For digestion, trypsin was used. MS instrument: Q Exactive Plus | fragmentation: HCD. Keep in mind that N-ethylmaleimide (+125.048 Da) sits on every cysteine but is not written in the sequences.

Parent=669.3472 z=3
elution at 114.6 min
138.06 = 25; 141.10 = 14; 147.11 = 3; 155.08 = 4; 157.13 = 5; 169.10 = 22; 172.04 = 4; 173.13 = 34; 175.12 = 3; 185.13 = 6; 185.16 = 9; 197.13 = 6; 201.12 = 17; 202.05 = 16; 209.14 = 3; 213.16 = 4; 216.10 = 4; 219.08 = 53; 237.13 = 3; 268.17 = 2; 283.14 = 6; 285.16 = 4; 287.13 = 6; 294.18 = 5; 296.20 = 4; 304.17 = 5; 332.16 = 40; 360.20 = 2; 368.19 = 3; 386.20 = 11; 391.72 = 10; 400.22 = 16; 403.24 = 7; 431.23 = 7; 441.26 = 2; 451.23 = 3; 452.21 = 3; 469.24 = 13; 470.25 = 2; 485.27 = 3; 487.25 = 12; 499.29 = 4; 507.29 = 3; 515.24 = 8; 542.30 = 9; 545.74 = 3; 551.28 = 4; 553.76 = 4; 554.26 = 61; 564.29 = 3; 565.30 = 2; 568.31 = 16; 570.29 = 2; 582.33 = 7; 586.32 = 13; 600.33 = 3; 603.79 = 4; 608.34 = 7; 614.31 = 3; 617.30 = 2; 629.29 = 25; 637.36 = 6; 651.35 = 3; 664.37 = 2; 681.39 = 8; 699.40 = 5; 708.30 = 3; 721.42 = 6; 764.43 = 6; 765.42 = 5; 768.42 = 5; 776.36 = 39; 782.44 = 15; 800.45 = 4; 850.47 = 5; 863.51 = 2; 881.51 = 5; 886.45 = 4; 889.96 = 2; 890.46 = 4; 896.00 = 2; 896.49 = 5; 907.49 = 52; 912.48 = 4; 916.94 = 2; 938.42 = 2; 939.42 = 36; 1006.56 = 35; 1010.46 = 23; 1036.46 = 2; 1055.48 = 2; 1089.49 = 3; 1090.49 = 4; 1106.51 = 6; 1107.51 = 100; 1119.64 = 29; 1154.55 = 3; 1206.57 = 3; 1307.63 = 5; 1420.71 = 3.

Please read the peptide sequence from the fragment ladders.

The neutral mass of the precursor (m/z 669.3472, 3+) is 2005.020 Da.

Starting from water plus a proton (19.018), the y series reads from the C-terminus:
y1 185.13: +166.11 = R(+10.01)
y3 400.22: +215.09 = a gap that may be N + T, or Q + S (this step gives no order)
y4 515.24: +115.02 = D
y5 629.29: +114.05 = N
y6 776.36: +147.07 = F
y7 939.42: +163.06 = Y
y8 1010.46: +71.04 = A
y9 1107.51: +97.05 = P
y10 1206.57: +99.06 = V
y11 1307.63: +101.06 = T
y12 1420.71: +113.08 = L/I
What is left from the last y ion to MH+: 585.32 = an unresolved gap

Beginning at a proton (1.007), read the b ions from the N-terminus:
b2 201.12: +200.11 = a gap that may be L/I + S, or T + V (this step gives no order)
b? 487.25: +286.13 = an unresolved gap
b? 586.32: +99.07 = V
b? 699.40: +113.08 = L/I
b? 800.45: +101.05 = T

Putting the steps together: {200.11}{286.13}VLTVPAYFND{215.09}R[Label:13C(6)15N(4)]. This is not a full sequence. Each L may be isoleucine.

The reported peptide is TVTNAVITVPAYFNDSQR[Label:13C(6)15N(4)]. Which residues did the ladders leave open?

Gap 200.11 -> TV (200.116)
Gap 286.13 -> TNA (286.128)
Gap 215.09 -> SQ (215.091)
Total: 2005.014 Da calculated, 2005.020 Da from the precursor.

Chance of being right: 99%
Annotation: [(185.13, "y1"), (400.22, "y3"), (515.24, "y4"), (629.29, "y5"), (776.36, "y6"), (939.42, "y7"), (1010.46, "y8"), (1107.51, "y9"), (554.26, "y9²⁺"), (1206.57, "y10"), (603.79, "y10²⁺"), (1307.63, "y11"), (1420.71, "y12"), (201.12, "b2"), (487.25, "b5"), (586.32, "b6"), (699.40, "b7"), (800.45, "b8"), (1089.49, "y9-H2O"), (1090.49, "y9-NH3"), (545.74, "y9-NH3²⁺"), (469.24, "b5-H2O"), (568.31, "b6-H2O"), (681.39, "b7-H2O"), (782.44, "b8-H2O"), (881.51, "b9-H2O"), (173.13, "a2"), (141.10, "int. PA-CO"), (169.10, "int. PA"), (185.16, "int. VI-CO"), (197.13, "int. VP"), (213.16, "int. VI"), (216.10, "int. TN"), (268.17, "int. VPA"), (285.16, "int. NAV"), (287.13, "int. TNA"), (332.16, "int. PAY"), (386.20, "int. VTNA"), (431.23, "int. VPAY"), (708.30, "int. PAYFND")]